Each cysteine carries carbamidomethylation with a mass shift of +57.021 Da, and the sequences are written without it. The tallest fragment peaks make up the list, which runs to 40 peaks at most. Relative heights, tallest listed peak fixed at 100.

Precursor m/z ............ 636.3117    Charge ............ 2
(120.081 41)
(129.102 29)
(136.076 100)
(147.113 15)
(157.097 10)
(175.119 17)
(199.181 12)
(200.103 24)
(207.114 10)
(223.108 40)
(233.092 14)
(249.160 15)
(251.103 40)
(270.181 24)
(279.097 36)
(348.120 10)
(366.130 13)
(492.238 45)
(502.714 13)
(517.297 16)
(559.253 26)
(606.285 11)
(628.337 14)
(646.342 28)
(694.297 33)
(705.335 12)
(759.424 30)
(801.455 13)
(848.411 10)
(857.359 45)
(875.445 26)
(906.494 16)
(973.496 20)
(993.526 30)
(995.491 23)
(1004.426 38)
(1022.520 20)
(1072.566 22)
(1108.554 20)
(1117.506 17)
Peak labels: 147.113 -> y1 +K, 517.297 -> y4 +LQE, 646.342 -> y5 +E, 759.424 -> y6 +I, 906.494 -> y7 +F, 993.526 -> y8 +S, 1108.554 -> y9 +D, 279.097 -> b2 +YD, 366.130 -> b3 +S, 129.102 -> y1-H2O, 348.120 -> b3-H2O, 251.103 -> a2, 120.081 -> immonium F, 136.076 -> immonium Y
Hits:
* YDSFIELQEK, probability 99%
Formula: C58H86N12O20; Calculated monoisotopic mass: 1270.6081 Da; Matched intensity: 43%; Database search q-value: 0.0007; From protein: Phenylalanine--tRNA ligase beta subunit (Farsb, Q9WUA2); Protein positions: 136-145; Organism: Mus musculus; Precursor neutral mass: 1270.609 Da; Residues the ladder does not order: L7-E9

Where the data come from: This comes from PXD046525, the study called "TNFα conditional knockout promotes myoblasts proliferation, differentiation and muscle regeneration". The sample was taken from Mus musculus. The sample: material: primary myoblasts; genotype: floxed control (Tnf flox); time: 2 days differentiation; extract: cytoplasmic protein fraction. Protease used: trypsin. The mass spectrometer used was Orbitrap Exploris 480, with HCD as the fragmentation method.